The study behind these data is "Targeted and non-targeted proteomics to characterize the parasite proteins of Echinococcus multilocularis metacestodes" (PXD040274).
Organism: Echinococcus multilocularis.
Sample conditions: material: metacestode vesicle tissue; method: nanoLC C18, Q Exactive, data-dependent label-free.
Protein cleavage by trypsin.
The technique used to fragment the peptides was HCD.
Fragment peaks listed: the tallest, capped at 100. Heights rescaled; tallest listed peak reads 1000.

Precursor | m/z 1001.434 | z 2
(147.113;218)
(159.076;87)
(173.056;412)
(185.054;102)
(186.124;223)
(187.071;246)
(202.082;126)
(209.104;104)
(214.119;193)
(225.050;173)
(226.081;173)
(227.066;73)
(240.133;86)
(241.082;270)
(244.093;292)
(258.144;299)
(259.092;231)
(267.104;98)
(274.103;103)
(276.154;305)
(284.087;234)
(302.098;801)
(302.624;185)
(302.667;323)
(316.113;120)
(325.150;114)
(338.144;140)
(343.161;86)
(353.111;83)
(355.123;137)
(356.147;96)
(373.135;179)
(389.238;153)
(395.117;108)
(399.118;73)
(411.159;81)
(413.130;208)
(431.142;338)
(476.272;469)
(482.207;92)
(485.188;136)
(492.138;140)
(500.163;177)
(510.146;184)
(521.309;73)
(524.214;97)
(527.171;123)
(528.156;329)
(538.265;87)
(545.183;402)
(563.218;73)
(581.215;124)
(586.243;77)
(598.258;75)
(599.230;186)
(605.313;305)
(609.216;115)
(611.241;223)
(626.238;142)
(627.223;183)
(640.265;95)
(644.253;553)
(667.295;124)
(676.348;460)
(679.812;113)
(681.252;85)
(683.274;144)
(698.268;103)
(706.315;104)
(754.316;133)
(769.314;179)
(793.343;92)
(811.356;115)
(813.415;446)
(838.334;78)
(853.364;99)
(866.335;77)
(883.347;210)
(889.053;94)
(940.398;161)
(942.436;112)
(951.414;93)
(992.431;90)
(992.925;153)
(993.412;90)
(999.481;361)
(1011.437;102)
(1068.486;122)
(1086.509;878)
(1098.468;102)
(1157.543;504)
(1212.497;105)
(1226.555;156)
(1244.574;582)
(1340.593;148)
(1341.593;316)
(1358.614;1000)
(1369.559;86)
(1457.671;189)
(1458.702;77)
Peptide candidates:
1. DGEENVNSASGEHAESLEK [very strong, 99%]
Chemical formula: C79H124N24O37
Cleavages seen: 16 of 18
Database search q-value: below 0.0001
Protein match: Nuclease sensitive element binding protein (EmuJ_000490500, A0A068Y5S9)
Residues: 262-280
Ion assignments: 147.113 -> y1, 159.076 -> int. SA, 173.056 -> b2, 186.124 -> int. NV-CO, 187.071 -> int. GE, 202.082 -> int. NS, 209.104 -> int. HA, 214.119 -> int. NV, 226.081 -> int. EN-H2O, 241.082 -> int. EE-H2O, 244.093 -> int. EN, 258.144 -> y2-H2O, 259.092 -> int. EE, 274.103 -> a3, 276.154 -> y2, 284.087 -> b3-H2O, 302.098 -> b3, 316.113 -> int. GEE, 325.150 -> int. ENV-H2O, 338.144 -> int. EHA, 343.161 -> int. ENV, 355.123 -> int. EEN-H2O, 373.135 -> int. EEN, 389.238 -> y3, 411.159 -> int. SGEH, 413.130 -> b4-H2O, 431.142 -> b4, 476.272 -> y4, 527.171 -> b5-H2O, 528.156 -> b5-NH3, 545.183 -> b5, 605.313 -> y5, 626.238 -> b6-H2O, 627.223 -> b6-NH3, 644.253 -> b6, 676.348 -> y6, 679.812 -> y13++, 813.415 -> y7, 992.431 -> precursor-H2O++, 992.925 -> precursor-NH3++, 999.481 -> y9, 1068.486 -> y10-H2O, 1086.509 -> y10, 1157.543 -> y11, 1226.555 -> y12-H2O, 1244.574 -> y12, 1340.593 -> y13-H2O, 1341.593 -> y13-NH3, 1358.614 -> y13, 1457.671 -> y14